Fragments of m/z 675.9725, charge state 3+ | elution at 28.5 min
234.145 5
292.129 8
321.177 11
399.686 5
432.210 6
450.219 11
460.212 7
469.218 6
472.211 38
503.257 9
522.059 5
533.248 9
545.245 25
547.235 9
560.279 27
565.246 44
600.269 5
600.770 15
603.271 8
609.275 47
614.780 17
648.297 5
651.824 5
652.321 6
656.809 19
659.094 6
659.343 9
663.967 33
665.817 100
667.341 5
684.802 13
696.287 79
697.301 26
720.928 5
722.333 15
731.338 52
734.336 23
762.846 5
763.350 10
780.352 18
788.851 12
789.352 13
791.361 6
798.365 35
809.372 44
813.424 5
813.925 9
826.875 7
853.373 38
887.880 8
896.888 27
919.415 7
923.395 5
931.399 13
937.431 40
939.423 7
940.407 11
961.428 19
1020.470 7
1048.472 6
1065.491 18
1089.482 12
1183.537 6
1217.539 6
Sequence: HTTDELTYQQLMDESSK - firm, 99%
PTMs: none; Chemical formula: C84H132N22O34S; Calculated mass: 2024.8997 Da; Backbone bonds with an ion: 10 of 16; Measured neutral mass: 2024.896 Da
Annotated peaks:
* 234.145 = y2
* 292.129 = internal-YQ
* 321.177 = y3
* 399.686 = b7++
* 432.210 = y4-H2O
* 450.219 = y4
* 460.212 = y8-H2O++
* 469.218 = y8++
* 472.211 = b8-H2O++
* 533.248 = y9++
* 545.245 = b9++
* 547.235 = y5-H2O
* 565.246 = y5
* 600.269 = b10-H2O++
* 609.275 = b10++
* 614.780 = y10++
* 656.809 = b11-H2O++
* 665.817 = b11++
* 696.287 = y6
* 722.333 = b12-H2O++
* 731.338 = b12++
* 780.352 = b7-H2O
* 788.851 = b13++
* 789.352 = b13++ M+1
* 791.361 = y7-H2O
* 798.365 = b7
* 809.372 = y7
* 853.373 = b14++
* 887.880 = b15-H2O++
* 896.888 = b15++
* 919.415 = y8-H2O
* 931.399 = b16-H2O++
* 937.431 = y8
* 940.407 = b16++
* 961.428 = b8
* 1065.491 = y9
* 1089.482 = b9
* 1217.539 = b10

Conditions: This one is from Staphylococcus aureus. Sample details: strain: USA300 JE2; material: cells; medium: tryptic soy agar with 100 mM MgCl2; time: 24 h growth; extract: streptavidin enrichment of probe-labelled proteins. Digestion protease: trypsin. Instrument: LTQ Orbitrap, CID.